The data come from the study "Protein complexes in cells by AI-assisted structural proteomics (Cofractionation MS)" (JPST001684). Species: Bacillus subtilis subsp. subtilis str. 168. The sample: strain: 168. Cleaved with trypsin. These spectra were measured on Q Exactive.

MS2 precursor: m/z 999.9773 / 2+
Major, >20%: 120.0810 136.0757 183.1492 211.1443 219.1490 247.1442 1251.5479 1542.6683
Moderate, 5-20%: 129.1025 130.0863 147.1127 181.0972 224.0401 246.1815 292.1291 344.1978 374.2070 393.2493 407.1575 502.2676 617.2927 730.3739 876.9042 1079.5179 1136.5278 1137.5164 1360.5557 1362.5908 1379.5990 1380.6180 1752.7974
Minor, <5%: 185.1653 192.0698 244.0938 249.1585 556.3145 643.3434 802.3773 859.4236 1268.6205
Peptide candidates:
1. VFPIYQDGGYESSYFVK | 99%
Molecular formula: C96H131N19O28 | Backbone bonds with an ion: 14 of 16 | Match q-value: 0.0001 | Protein's organism: Bacillus subtilis | Neutral mass: 1997.940 Da | Order not fixed by the main ion series: V1-F2, G9-Y10
Peak assignments: y1 = 147.11, y2 = 246.18, y3 = 393.25, y4 = 556.31, y5 = 643.34, y6 = 730.37, y7 = 859.42, y9 = 1079.52, y10 = 1136.53, y11 = 1251.55, y12 = 1379.60, y13 = 1542.67, y15 = 1752.80, y15²⁺ = 876.90, b2 = 247.14, b3 = 344.20, y1-H2O = 129.10, y1-NH3 = 130.09, y12-NH3 = 1362.59, a2 = 219.15, internal PI-CO = 183.15, internal PI = 211.14, internal QD = 244.09, internal YQ = 292.13, internal PIY = 374.21, internal YQD = 407.16, internal PIYQ = 502.27, internal PIYQD = 617.29, imm(F) = 120.08, imm(Y) = 136.08